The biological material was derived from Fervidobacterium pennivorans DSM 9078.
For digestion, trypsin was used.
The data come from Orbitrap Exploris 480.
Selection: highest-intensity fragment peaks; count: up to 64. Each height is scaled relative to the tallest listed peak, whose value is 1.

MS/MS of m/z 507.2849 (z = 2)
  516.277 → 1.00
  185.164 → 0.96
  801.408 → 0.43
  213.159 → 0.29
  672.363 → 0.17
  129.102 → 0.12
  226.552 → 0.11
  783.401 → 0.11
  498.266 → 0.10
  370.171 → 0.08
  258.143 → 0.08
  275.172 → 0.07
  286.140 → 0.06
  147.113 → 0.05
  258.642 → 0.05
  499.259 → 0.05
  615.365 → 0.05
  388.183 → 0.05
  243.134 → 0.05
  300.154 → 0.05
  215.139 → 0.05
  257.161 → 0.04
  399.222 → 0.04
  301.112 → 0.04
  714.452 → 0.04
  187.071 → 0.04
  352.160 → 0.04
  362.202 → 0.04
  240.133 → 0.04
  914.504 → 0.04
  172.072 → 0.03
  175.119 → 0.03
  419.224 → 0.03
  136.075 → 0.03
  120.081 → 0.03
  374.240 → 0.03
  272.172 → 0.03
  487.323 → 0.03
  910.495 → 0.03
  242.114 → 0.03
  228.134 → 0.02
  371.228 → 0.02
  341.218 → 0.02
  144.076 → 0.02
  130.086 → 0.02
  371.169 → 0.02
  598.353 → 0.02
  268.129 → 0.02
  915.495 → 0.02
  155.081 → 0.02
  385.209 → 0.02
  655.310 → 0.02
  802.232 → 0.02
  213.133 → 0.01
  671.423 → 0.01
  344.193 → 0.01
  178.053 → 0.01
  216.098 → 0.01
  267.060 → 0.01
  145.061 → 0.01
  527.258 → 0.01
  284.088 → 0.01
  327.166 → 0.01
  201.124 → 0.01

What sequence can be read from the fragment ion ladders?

With m/z 507.2849 and charge 2+, the precursor has a neutral mass of 1012.555 Da.

y ladder, starting at 19.018 for water plus a proton, read from the C-terminus:
y1 147.113: +128.095 = K
y2 275.172: +128.059 = Q
y3 362.202: +87.030 = S
y4 419.224: +57.022 = G
y5 516.277: +97.053 = P
y ion 672.363: +156.086 = a gap consistent with R, or G + V
y ion 801.408: +129.045 = E
Final y -> MH+: 212.15 = a gap consistent with L/I + V

b ions in order from the N-terminus, measured from a proton (1.007):
b2 213.159: +212.152 = a gap consistent with L/I + V
b ion 399.222: +186.063 = a gap consistent with W, or A + D, or E + G

Joining the ladders at b 399.222 and y 672.363: 57.02 = G
Joining the ladders at b 399.222 and y 516.277: 99.07 = V

These steps get as far as [gap 212.152]EGVPGSQK, leaving the gaps open.

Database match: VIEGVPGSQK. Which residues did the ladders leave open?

212.152 = VI (calculated 212.152)
Total: 1012.555 Da calculated, 1012.555 Da from the precursor.

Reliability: 0.99
Matched peaks: 147.113: y1 | 275.172: y2 | 362.202: y3 | 419.224: y4 | 516.277: y5 | 258.642: y5++ | 672.363: y7 | 801.408: y8 | 213.159: b2 | 399.222: b4 | 129.102: y1-H2O | 130.086: y1-NH3 | 257.161: y2-H2O | 258.143: y2-NH3 | 344.193: y3-H2O | 498.266: y5-H2O | 783.401: y8-H2O | 185.164: a2 | 371.228: a4 | 145.061: internal GS | 155.081: internal PG | 187.071: internal EG | 215.139: internal IE-CO | 216.098: internal SQ | 242.114: internal PGS | 243.134: internal IE | 268.129: internal EGV-H2O | 286.140: internal EGV | 300.154: internal IEG | 370.171: internal PGSQ